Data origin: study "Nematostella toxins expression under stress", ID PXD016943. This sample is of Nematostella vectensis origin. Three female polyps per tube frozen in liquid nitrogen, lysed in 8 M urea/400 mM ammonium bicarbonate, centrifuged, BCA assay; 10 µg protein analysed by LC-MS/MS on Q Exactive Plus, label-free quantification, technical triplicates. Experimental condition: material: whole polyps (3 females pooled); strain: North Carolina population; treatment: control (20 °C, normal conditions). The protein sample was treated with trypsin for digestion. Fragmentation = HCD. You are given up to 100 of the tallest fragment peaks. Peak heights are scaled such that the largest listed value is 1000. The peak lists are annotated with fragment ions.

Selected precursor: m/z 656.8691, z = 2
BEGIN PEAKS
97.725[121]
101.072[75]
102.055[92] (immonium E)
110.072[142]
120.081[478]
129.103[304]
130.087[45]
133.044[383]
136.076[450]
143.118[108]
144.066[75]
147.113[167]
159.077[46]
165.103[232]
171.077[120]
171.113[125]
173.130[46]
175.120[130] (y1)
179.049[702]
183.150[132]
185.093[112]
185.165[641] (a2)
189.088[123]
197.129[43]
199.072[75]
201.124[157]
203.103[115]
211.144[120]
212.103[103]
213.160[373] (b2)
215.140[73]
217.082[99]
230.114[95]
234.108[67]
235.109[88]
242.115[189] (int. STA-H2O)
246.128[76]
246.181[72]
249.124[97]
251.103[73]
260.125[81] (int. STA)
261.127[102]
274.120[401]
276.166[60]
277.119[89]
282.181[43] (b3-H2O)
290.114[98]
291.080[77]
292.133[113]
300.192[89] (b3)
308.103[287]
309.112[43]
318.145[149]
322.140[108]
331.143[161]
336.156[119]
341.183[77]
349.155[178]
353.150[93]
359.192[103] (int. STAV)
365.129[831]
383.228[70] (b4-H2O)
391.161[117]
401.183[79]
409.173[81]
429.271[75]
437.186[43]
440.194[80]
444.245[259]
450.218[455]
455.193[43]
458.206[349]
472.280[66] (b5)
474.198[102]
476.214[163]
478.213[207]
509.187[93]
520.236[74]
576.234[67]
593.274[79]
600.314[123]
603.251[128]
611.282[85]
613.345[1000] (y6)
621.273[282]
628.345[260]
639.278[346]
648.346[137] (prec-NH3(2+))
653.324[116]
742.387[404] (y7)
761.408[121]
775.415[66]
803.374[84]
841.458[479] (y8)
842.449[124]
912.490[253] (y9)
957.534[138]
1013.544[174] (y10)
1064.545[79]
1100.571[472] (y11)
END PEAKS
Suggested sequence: VLSTAVEPNLGGR
ID confidence: 99%
PTMs: none
Molecular formula: C56H97N17O19
Theoretical neutral mass: 1311.7147 Da
Intensity explained: 28%
Bonds covered: 7 of 12
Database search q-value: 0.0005
From protein: Uncharacterized protein (NEMVEDRAFT_v1g233881, A7RFJ9)